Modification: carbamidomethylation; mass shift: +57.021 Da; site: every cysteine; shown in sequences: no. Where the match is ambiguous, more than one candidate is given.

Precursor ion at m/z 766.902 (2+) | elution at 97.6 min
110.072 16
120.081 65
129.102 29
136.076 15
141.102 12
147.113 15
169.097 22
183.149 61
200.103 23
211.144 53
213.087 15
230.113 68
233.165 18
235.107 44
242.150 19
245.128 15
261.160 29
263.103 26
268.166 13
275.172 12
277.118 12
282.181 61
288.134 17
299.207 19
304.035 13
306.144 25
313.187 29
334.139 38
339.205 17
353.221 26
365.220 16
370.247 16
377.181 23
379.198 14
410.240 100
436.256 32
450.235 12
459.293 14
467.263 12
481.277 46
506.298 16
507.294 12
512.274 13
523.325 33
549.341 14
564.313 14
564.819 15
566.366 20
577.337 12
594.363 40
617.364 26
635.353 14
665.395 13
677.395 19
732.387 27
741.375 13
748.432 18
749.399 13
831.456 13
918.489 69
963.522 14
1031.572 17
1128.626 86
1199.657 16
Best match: AN(deam)FAPISVDSAALQK
Confidence: 98%
Explained intensity: 39%
Bonds covered: 10 of 14
Protein match: Leucine--tRNA ligase (leuS, A0AAI8MN13)
Taxon: Helicobacter cinaedi
Neutral mass: 1531.789 Da
Residues whose order the peaks leave open: A1-F3, S10-A11, A12-L13
Fragment annotation: [(120.08, "F immonium"), (129.10, "y1-18"), (147.11, "y1"), (230.11, "internal SAA"), (275.17, "y2"), (282.18, "internal API"), (306.14, "a3"), (313.19, "internal ALQ"), (334.14, "b3"), (370.25, "y3-18"), (459.29, "y4"), (512.27, "internal PISVD"), (564.82, "y11^2"), (617.36, "y6"), (732.39, "y7"), (831.46, "y8"), (918.49, "y9"), (1031.57, "y10"), (1128.63, "y11"), (1199.66, "y12")]

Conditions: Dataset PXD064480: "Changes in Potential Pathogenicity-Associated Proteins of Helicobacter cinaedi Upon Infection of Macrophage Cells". Sample origin: Helicobacter cinaedi CCUG 18818 = ATCC BAA-847. Sample conditions: strain: ATCC BAA-847. The proteins underwent trypsin digestion. The data come from Q Exactive HF.